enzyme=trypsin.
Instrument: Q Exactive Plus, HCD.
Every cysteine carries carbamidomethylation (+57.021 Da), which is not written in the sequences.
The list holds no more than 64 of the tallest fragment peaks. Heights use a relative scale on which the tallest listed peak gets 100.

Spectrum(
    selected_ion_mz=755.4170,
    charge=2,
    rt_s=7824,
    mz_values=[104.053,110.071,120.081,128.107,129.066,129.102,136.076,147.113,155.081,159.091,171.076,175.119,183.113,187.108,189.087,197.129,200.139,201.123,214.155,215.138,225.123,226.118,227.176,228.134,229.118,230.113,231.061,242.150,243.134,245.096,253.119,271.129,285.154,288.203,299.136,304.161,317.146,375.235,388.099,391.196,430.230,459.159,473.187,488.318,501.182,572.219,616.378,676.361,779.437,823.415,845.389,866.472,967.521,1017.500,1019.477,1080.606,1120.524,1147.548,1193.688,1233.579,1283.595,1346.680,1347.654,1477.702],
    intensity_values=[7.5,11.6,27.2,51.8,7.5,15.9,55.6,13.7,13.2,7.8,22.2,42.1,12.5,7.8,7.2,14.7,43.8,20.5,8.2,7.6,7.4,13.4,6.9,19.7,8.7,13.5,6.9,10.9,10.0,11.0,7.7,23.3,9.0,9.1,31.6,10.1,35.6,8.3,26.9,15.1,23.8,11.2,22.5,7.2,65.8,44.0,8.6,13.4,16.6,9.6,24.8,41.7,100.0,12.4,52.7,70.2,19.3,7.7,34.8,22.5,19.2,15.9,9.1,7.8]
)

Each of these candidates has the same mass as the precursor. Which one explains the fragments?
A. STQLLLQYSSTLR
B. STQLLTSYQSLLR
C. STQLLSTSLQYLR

The peptide is STQLLTSYQSLLR (B). Matched b and y ions by option: 8 for A, 12 for B and 9 for C.

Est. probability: 0.99
Explained peaks:
967.521 y8
1080.606 y9
136.076 immonium Y
175.119 y1
866.472 y7
317.146 b3
1193.688 y10
299.136 b3-H2O
430.230 b4
171.076 b2-H2O
779.437 y6
288.203 y2
616.378 y5
189.087 b2
488.318 y4